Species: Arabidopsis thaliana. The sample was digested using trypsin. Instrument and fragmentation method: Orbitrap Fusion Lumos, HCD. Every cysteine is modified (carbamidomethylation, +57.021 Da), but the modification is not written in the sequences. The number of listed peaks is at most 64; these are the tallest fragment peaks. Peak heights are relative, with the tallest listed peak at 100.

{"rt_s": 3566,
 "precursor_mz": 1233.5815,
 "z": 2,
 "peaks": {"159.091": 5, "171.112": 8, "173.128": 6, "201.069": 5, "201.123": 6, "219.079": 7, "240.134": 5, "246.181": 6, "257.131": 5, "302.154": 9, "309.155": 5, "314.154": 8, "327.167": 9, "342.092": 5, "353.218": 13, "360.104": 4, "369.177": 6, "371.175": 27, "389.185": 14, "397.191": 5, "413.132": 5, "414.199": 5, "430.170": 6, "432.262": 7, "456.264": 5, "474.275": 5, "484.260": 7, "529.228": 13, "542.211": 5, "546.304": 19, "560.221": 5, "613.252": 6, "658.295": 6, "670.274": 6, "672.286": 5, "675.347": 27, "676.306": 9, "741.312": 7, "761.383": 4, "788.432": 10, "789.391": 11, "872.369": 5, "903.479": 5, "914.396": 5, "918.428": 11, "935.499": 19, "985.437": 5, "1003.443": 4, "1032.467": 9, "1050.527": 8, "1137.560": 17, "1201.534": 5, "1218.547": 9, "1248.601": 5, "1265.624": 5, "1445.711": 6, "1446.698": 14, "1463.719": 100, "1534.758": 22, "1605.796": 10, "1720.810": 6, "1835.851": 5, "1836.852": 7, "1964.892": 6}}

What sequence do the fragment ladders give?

Precursor m/z = 1233.5815, charge = 2+, neutral mass = 2465.148 Da.

The y series is read from the C-terminus and starts from water plus a proton (19.018):
y2 246.181: +227.163 = a gap that may be K + V (this step gives no order)
y3 432.262: +186.081 = W
y4 546.304: +114.042 = N
y5 675.347: +129.043 = E
y6 788.432: +113.085 = L/I
y7 935.499: +147.067 = F
y8 1050.527: +115.028 = D
y9 1137.560: +87.033 = S
y10 1265.624: +128.064 = Q
y12 1463.719: +198.095 = a gap that may be P + T (this step gives no order)
y13 1534.758: +71.039 = A
y14 1605.796: +71.038 = A
y15 1720.810: +115.014 = D
y16 1835.851: +115.041 = D
y17 1964.892: +129.041 = E
MH+ - last y ion: 501.26 = a gap that this step does not resolve

b ladder, read from the N-terminal end, beginning with a proton (1.007):
b2 171.112: +170.105 = a gap that may be A + V, or G + L/I (this step gives no order)
b3 302.154: +131.042 = M
b4 389.185: +87.031 = S
b? 1003.443: +614.258 = a gap that this step does not resolve
b? 1201.534: +198.091 = a gap that may be P + T (this step gives no order)

Across the two ladders, b 389.185 to the complement of y 1964.892: 113.09 = L/I

Combined: [gap 170.105]MSLEDDAA[gap 198.091]QSDFLENW[gap 227.163]. These steps give only the mass of each gap. Mass does not tell L from I, so L stands for either.

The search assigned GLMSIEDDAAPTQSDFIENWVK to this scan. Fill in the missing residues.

Gap 170.105 -> GL (170.106)
Gap 198.091 -> PT (198.100)
Gap 227.163 -> VK (227.163)
Calculated mass 2465.142 Da; observed 2465.148 Da.

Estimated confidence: near certain
Matched peaks: y12 1463.72 | b4-H2O 371.18 | y5 675.35 | y13 1534.76 | y4 546.30 | y7 935.50 | y9 1137.56 | y12-NH3 1446.70 | b4 389.19 | int PTQSD 529.23 | y16 2+ 918.43 | y6 788.43 | y14 1605.80 | b3 302.15 | int PTQ 327.17 | b2 171.11 | y8 1050.53 | y3 432.26 | b5-H2O 484.26 | y16 isotope 1836.85 | int MS 219.08 | y12-H2O 1445.71 | int ENW 430.17 | int SI 201.12 | int SI-CO 173.13 | y15 1720.81 | y2 246.18 | y17 1964.89 | y16 1835.85 | b12 1201.53 | y10 1265.62 | b9-H2O 914.40 | y10-NH3 1248.60 | int PTQ-H2O 309.16 | b10-H2O 985.44 | int AAP 240.13 | int MS-H2O 201.07 | int PTQS 414.20 | int EDD-H2O 342.09 | immonium W 159.09 | int EDD 360.10 | b10 1003.44